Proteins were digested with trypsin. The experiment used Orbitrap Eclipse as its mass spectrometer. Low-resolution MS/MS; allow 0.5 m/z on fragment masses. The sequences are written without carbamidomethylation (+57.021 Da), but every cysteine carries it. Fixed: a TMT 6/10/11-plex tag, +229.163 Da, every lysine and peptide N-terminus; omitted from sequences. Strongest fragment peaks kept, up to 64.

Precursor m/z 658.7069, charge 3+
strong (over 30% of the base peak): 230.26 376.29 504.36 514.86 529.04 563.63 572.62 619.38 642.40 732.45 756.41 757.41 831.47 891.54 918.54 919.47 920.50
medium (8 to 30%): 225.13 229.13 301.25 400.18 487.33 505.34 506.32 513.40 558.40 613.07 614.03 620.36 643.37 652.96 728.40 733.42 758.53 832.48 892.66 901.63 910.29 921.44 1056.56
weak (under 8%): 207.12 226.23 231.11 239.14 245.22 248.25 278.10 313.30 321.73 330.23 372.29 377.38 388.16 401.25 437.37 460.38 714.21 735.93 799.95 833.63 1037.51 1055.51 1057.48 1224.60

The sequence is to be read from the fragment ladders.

The precursor at m/z 658.7069, charge 3+, has a neutral mass of 1973.099 Da.

Series: y; read from: C-terminus; start: water plus a proton (19.018):
y1 376.29: +357.27 = K(+229.16)
y2 504.36: +128.07 = Q
y3 619.38: +115.02 = D
y4 732.45: +113.07 = L/I
y5 831.47: +99.02 = V
y6 918.54: +87.07 = S
y7 1055.51: +136.97 = H
Step from the final y ion to the whole peptide (MH+): 918.60 = a gap, left open

Reading from the N-terminal end, the b series starts at a proton (1.007):
b1 301.25: +300.24 = A with the terminal +229.16
b2 400.18: +98.93 = V
b3 513.40: +113.22 = L/I
b4 642.40: +129.00 = E
b5 756.41: +114.01 = N
b6 919.47: +163.06 = Y
b7 1056.56: +137.09 = H

The sequence assigned to this spectrum is AVLENYHSVLDQK, and its computed mass is 1973.099 Da. Caveat: nothing in these steps tells L from I.

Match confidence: secure, 99%
Peak labels:
| m/z | ion |
|---|---|
| 301.25 | b1 |
| 321.73 | b4^2+ |
| 372.29 | a2 |
| 376.29 | y1 |
| 377.38 | y1 iso1 |
| 400.18 | b2 |
| 401.25 | b2 iso1 |
| 487.33 | y2-17 |
| 504.36 | y2 |
| 505.34 | y2 iso1 |
| 513.40 | b3 |
| 529.04 | b7^2+ |
| 572.62 | b8^2+ |
| 613.07 | b9-18^2+ |
| 619.38 | y3 |
| 620.36 | y3 iso1 |
| 642.40 | b4 |
| 643.37 | b4 iso1 |
| 652.96 | precursor-18^3+ |
| 728.40 | a5 |
| 732.45 | y4 |
| 733.42 | y4 iso1 |
| 735.93 | b11^2+ |
| 756.41 | b5 |
| 757.41 | b5 iso1 |
| 799.95 | b12^2+ |
| 831.47 | y5 |
| 832.48 | y5 iso1 |
| 918.54 | y6 |
| 919.47 | b6 |
| 920.50 | b6 iso1 |
| 1037.51 | y7-18 |
| 1055.51 | y7 |
| 1056.56 | b7 |
| 1057.48 | b7 iso1 |
| 1224.60 | b9-18 |